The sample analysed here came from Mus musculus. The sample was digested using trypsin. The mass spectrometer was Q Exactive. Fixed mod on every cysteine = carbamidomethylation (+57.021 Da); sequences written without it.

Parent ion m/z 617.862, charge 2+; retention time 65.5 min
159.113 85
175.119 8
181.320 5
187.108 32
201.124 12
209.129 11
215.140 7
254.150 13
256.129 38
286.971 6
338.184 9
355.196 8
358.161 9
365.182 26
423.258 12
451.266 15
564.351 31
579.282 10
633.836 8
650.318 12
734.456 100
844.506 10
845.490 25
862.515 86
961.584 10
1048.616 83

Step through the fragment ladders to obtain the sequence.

The precursor, m/z 617.862 with charge state 2+, has neutral mass 1233.709 Da.

y ladder from the C-terminus, baseline water + proton = 19.018:
y1 175.119: +156.101 = R
y2 338.184: +163.065 = Y
y3 451.266: +113.082 = L/I
y4 564.351: +113.085 = L/I
y6 734.456: +170.105 = a mass that would fit A + V, or G + L/I
y7 862.515: +128.059 = Q
y8 961.584: +99.069 = V
y9 1048.616: +87.032 = S
From the last y ion up to MH+: 186.10 = a mass that would fit S + V

That gives [gap 186.10]SVQ[gap 170.105]LLYR; these steps do not settle the rest. L = Leu or Ile.

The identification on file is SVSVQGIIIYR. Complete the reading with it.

The gap of 186.10 is SV, calculated 186.100.
The gap of 170.105 is GI, calculated 170.106.
Its calculated mass is 1233.708 Da, and the precursor gives 1233.709.

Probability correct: 99%
Peak labels:
- 734.46: y6
- 862.52: y7
- 159.11: a2
- 1048.62: y9
- 256.13: b3-H2O
- 187.11: b2
- 564.35: y4
- 845.49: y7-NH3
- 451.27: y3
- 961.58: y8
- 338.18: y2
- 175.12: y1
- 355.20: b4-H2O